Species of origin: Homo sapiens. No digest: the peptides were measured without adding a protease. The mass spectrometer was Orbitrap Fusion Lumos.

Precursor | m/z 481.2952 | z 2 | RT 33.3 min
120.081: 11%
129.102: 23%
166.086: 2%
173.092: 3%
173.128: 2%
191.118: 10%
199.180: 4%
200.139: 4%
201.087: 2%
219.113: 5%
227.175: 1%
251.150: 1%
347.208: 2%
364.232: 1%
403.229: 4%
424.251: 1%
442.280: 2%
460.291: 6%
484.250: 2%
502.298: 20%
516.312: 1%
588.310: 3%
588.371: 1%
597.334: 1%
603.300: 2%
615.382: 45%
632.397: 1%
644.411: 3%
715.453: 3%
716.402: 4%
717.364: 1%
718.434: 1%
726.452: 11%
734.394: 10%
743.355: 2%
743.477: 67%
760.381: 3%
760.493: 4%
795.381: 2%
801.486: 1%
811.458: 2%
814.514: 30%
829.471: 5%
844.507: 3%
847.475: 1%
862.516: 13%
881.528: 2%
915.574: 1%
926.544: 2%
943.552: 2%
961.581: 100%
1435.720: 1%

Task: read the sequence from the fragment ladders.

Precursor neutral mass is 960.576 Da (m/z 481.2952, charge state 2+).

y series from the C-terminal end, starting value H2O + H+ (19.018):
y? 403.229: +384.211 = unidentified residues
y? 502.298: +99.069 = V
y? 615.382: +113.084 = L/I
y? 743.477: +128.095 = K
y? 814.514: +71.037 = A
Delta (MH+ - last y): 147.07 = F

b series, N-terminal end first, starting from the mass of a proton (1.007):
b2 219.113: +218.106 = a gap consistent with A + F
b3 347.208: +128.095 = K
b4 460.291: +113.083 = L/I
b? 844.507: +384.216 = unidentified residues
(MH+ - H2O) less the final b ion: 99.07 = V

b 844.507 plus y 403.229 differs from the neutral mass plus two protons by 285.15 = a gap consistent with E + R, or V + W

Reading, N- to C-terminus: FAKLV[285.15]V (unresolved stretches are given as masses). Mass does not tell L from I, so L stands for either.

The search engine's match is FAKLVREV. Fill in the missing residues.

RE weighs 285.144, for the gap of 285.15.
The peptide's calculated mass is 960.576 Da.

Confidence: almost certain
Fragment matches: {"imm F": 120.081, "a2": 191.118, "int. AK": 200.139, "b2": 219.113, "b3": 347.208, "y3": 403.229, "b4-H2O": 442.280, "b4": 460.291, "y4": 502.298, "y5": 615.382, "y6-NH3": 726.452, "y6": 743.477, "y7": 814.514, "b7": 844.507, "prec": 961.581}